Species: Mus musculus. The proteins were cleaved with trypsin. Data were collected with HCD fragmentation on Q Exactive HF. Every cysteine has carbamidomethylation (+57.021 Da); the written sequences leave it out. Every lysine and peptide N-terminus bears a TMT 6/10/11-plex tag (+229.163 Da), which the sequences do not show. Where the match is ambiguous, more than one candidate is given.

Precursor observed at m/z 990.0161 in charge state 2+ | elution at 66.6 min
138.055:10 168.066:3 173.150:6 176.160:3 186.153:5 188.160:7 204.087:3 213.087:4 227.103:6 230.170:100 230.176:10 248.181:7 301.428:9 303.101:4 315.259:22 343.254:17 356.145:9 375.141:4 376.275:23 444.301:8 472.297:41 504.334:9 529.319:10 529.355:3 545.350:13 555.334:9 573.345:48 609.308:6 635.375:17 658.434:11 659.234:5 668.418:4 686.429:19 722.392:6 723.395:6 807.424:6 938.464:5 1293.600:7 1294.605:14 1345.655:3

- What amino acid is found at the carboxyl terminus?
  Lysine (K).

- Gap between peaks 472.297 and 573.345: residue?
  gap=101.048; residue=threonine (T); residue mass=101.048

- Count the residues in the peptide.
  Its length is 13 residues.

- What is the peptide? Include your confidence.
  LETLPEEMGDMQK
How sure: 0.99
Close rivals: -

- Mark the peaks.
  227.103 int PE
230.170 tag ion
315.259 a1
343.254 b1
356.145 int PEE
376.275 y1
444.301 a2
472.297 b2
504.334 y2
545.350 a3
555.334 b3-H2O
573.345 b3
635.375 y3
658.434 a4
659.234 int PEEMGD
668.418 b4-H2O
686.429 b4
807.424 y5
938.464 y6
1293.600 y9

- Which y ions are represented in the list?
  y1, y2, y3, y5, y6 and y9.